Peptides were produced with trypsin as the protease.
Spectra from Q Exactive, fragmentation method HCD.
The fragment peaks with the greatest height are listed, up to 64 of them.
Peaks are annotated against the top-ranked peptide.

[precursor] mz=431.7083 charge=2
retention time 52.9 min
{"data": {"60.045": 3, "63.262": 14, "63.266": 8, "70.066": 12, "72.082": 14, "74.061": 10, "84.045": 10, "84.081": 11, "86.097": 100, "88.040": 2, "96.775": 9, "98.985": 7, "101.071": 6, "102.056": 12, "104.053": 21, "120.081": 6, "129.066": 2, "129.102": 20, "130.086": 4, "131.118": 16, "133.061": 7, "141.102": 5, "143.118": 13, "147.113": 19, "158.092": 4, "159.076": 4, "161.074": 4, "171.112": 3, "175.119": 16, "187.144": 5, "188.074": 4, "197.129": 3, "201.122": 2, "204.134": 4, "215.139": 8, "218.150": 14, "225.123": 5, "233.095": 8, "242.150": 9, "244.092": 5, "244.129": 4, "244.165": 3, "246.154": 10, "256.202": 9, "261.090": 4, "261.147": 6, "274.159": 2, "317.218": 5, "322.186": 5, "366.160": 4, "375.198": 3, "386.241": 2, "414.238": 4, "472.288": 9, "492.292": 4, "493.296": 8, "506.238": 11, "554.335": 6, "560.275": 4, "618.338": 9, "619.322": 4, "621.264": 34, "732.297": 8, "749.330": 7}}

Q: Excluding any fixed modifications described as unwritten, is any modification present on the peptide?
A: None.

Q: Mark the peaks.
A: 84.045: immonium E-H2O; 86.097: immonium L/I; 88.040: immonium D; 101.071: immonium Q; 102.056: immonium E; 104.053: immonium M; 158.092: y1-NH3; 175.119: y1; 225.123: b2-NH3; 242.150: b2; 246.154: y2; 366.160: y6-H2O^2; 375.198: y3; 506.238: y4; 621.264: y5; 732.297: y6-NH3; 749.330: y6

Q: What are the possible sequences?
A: LQDMEAR
Est. probability: 99%

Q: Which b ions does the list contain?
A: b2.

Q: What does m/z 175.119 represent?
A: m/z 175.119, ion y1, the last residue (R), charge 1+.

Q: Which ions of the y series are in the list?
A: y1, y2, y3, y4, y5 and y6.

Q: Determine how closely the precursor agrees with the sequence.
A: Error +0.7 ppm vs. calculated m/z 431.7080.